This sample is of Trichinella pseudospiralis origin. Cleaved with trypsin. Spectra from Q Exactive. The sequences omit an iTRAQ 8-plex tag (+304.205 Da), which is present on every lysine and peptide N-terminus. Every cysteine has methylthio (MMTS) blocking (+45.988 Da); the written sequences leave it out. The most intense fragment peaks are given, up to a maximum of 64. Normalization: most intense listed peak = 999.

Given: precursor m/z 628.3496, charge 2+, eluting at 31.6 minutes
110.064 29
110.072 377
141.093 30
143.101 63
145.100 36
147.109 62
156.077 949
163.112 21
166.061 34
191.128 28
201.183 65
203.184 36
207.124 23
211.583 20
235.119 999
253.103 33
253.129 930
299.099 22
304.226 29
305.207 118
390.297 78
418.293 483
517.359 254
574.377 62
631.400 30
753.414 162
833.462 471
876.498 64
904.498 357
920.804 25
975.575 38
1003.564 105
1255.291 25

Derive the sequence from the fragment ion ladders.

Converting the precursor at m/z 628.3496 (2+) to neutral mass gives 1254.685 Da.

The b ions, taken from the N-terminus, build up from a proton (1.007):
b1 418.293: +417.286 = L/I with the terminal +304.21
b2 517.359: +99.066 = V
b3 574.377: +57.018 = G
b4 631.400: +57.023 = G
b6 833.462: +202.062 = possibly A + M, or D + S (order not shown)
b7 904.498: +71.036 = A
b8 1003.564: +99.066 = V
From the last b ion to the whole peptide (MH+, less water): 234.12 = possibly A + Y, or F + S, or H + P (order not shown)

That gives LVGG[gap 202.062]AV[gap 234.12]; these steps do not settle the rest. Read L as L or I.

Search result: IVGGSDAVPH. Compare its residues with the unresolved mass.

202.062 = SD (calculated 202.059)
234.12 = PH (calculated 234.112)
Total: 1254.688 Da calculated, 1254.685 Da from the precursor.

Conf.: high, 99%
Explained peaks: y1+ at 156.077, y2+ at 253.129, b1+ at 418.293, b2+ at 517.359, b3+ at 574.377, b4+ at 631.400, b6+ at 833.462, b7+ at 904.498, b8+ at 1003.564, y2-H2O+ at 235.119, a1+ at 390.297, a7+ at 876.498, a8+ at 975.575, imm(H) at 110.072